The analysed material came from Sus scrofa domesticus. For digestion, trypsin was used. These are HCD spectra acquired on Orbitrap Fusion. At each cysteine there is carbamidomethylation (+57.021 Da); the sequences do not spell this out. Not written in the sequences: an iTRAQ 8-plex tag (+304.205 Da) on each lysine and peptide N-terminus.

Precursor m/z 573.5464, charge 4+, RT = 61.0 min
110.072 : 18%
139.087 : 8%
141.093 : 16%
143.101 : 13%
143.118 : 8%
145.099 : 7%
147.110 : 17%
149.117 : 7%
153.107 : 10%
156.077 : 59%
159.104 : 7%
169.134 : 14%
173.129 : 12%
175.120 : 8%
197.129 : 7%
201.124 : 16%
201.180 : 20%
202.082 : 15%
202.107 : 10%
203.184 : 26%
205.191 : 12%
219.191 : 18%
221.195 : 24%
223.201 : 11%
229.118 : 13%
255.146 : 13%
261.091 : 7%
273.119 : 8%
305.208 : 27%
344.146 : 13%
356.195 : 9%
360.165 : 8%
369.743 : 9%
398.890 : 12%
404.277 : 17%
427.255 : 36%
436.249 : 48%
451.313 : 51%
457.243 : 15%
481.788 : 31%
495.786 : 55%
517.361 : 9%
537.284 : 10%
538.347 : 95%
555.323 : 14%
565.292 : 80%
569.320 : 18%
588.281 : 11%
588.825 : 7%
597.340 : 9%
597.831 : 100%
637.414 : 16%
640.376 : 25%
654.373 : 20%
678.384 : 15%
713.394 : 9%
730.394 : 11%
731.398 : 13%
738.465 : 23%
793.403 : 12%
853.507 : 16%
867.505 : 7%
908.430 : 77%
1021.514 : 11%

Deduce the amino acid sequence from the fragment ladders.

At charge 4+, a precursor m/z of 573.5464 gives a neutral mass of 2290.156 Da.

From the C-terminus, the y series, with water plus one proton (19.018) as its origin:
y1 451.313: +432.295 = K(+304.21)
y2 538.347: +87.034 = S
y3 637.414: +99.067 = V
y4 738.465: +101.051 = T
y5 867.505: +129.040 = E
MH+ minus the last y ion: 1423.66 = a gap, not read here

b series, read from the N-terminus, starting from a proton (1.007):
b1 436.249: +435.242 = M with the terminal +304.21
b2 565.292: +129.043 = E
b3 678.384: +113.092 = L/I
b4 793.403: +115.019 = D
b5 908.430: +115.027 = D
b6 1021.514: +113.084 = L/I

b 1021.514 plus y 867.505 differs from the neutral mass plus two protons by 403.15 = a gap, not read here

Result: MELDDL[403.15 Da]ETVSK, incomplete where a mass is shown. L = Leu or Ile.

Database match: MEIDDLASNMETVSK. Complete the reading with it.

403.15 = ASNM (calculated 403.153)
Calculated mass 2290.165 Da; observed 2290.156 Da.

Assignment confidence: 0.99
Annotated peaks:
ion	m/z
int(ASN)	273.119
int(IDD)	344.146
b1	436.249
y1	451.313
y2	538.347
b2	565.292
y3	637.414
b3	678.384
y4	738.465
b4	793.403
y5	867.505
b5	908.430
b6	1021.514